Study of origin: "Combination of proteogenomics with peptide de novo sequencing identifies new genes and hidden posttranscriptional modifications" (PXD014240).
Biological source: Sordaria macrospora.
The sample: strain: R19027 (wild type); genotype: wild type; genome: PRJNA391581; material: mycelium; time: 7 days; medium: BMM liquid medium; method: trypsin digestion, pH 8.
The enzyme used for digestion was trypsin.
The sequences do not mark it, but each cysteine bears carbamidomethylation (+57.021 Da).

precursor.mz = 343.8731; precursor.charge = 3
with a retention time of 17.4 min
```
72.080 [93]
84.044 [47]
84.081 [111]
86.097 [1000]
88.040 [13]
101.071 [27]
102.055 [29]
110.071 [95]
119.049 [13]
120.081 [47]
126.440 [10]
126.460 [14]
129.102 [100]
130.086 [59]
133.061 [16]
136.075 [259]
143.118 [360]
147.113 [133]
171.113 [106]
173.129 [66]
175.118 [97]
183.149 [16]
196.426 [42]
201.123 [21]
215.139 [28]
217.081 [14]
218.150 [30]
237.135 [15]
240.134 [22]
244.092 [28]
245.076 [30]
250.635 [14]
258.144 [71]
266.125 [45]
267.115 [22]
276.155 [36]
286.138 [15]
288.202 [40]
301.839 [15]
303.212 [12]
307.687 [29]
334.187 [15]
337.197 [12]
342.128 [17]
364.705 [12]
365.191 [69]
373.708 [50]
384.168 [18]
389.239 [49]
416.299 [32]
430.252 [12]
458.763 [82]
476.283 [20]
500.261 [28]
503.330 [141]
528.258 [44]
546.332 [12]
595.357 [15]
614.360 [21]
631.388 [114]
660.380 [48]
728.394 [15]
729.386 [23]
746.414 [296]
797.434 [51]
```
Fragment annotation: y(1)+ +R 175.118, y(2)+ +I 288.202, y(3)+ +K 416.299, y(4)+ +S 503.330, y(5)+ +Q 631.388, y(6)+ +D 746.414, y(6)++ 373.708, y(7)++ +I 430.252, y(8)++ +G 458.763, b(2)+ +IG 171.113, y(5)-NH3+ 614.360, y(5)-NH3++ 307.687, y(6)-NH3+ 729.386, y(6)-H2O++ 364.705, a(2)+ 143.118, int(DQ) 244.092, int(GID) 286.138, Q-NH3 immonium 84.044, K-NH3 immonium 84.081, L/I immonium 86.097, D immonium 88.040, Q immonium 101.071
Interpretation: IGIDQSKIR
Reliability: 99%
Calculated mass: 1028.5978 Da
Cleavages seen: 8 of 8
From protein: glycine--tRNA ligase (SMACR_08842, A0A8S8ZGD1)